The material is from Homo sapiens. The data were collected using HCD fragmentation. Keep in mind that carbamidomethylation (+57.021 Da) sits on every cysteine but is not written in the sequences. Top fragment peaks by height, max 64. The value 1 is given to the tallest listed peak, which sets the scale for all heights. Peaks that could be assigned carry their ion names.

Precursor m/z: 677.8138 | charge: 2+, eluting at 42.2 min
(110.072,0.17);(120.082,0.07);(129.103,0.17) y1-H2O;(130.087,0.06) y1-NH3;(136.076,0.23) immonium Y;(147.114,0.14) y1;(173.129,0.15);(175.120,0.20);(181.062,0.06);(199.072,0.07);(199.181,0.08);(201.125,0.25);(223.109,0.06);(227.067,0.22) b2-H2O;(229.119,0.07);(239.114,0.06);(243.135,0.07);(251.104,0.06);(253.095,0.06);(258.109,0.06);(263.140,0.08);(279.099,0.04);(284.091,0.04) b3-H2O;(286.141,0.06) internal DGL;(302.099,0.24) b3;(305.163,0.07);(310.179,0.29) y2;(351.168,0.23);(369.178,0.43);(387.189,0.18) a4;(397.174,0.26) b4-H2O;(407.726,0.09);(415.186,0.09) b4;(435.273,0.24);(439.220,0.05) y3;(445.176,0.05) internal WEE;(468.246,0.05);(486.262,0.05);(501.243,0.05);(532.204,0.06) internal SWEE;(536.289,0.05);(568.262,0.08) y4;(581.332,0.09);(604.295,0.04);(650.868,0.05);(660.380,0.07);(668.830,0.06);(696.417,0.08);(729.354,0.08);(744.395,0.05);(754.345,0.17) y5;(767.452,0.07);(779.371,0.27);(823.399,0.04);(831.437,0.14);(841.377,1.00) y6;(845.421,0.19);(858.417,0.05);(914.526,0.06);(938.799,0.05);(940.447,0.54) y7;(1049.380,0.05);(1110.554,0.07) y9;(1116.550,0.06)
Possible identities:
1. EDGLVSWEEYK (prob. 99%)
Molecular formula: C61H87N13O22
Monoisotopic mass: 1353.6089 Da
Error: +3.1 ppm
Protein's organism: Homo sapiens
Measured neutral mass: 1353.613 Da